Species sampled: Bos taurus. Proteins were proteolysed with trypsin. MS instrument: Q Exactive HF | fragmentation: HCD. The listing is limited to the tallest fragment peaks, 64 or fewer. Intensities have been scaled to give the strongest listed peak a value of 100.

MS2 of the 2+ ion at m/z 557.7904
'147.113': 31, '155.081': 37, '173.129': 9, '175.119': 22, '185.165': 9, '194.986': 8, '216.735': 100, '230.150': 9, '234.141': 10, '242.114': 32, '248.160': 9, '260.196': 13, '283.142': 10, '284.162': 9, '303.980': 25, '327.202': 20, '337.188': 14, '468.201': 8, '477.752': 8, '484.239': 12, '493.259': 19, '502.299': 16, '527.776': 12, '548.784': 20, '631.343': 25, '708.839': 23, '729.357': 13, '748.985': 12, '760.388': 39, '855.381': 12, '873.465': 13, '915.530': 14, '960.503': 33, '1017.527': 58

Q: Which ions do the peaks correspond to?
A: y9 = 1017.53; y6 = 760.39; b2 = 155.08; y8 = 960.50; b3 = 242.11; y1 = 147.11; y5 = 631.34; parent-18^2+ = 548.78; y4 = 502.30; b4-18 = 337.19; y2 = 260.20; y7 = 873.47; b8 = 855.38; b5 = 484.24

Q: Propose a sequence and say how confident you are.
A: PGSIEENQLK
Confidence: 99%

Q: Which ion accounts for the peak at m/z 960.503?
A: mz=960.503; ion=y8; description=the last 8 residues (SIEENQLK), charge 1+

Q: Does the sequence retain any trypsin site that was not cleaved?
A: Missed cleavages: none.

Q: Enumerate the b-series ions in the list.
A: b2, b3, b5 and b8.

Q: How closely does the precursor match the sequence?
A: Since the calculated m/z is 557.7906, the error works out to -0.3 ppm.